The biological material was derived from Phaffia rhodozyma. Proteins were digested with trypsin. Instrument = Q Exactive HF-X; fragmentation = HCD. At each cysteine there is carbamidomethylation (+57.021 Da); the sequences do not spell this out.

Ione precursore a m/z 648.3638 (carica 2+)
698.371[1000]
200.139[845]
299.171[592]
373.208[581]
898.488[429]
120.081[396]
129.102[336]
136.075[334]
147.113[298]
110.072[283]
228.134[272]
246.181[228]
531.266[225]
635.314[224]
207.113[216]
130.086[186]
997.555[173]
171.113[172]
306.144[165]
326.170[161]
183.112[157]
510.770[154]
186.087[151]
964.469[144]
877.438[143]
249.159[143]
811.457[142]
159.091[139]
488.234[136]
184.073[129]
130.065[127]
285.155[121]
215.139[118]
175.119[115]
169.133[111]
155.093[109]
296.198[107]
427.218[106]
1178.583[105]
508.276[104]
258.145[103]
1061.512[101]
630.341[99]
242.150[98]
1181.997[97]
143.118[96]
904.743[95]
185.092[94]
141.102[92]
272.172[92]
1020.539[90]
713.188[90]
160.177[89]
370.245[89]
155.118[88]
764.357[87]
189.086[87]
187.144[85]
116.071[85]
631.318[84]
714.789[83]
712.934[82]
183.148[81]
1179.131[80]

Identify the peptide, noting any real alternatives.
  IGQVSIPIDPEK, probability 0.99

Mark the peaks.
147.113 → y1
373.208 → y3
488.234 → y4
698.371 → y6
811.457 → y7
898.488 → y8
997.555 → y9
171.113 → b2
299.171 → b3
129.102 → y1-H2O
130.086 → y1-NH3
258.145 → y2-H2O
143.118 → a2
285.155 → internal GQV
326.170 → internal PID

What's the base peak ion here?
The m/z 698.371 peak is y6, meaning the last 6 residues (PIDPEK), charge 1+.

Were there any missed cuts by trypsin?
No.

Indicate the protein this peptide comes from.
Acetyl-CoA hydrolase (A0A0F7SFX9), residues 213 to 224.

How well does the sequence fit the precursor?
The theoretical m/z is 648.3639, which gives an error of -0.2 ppm.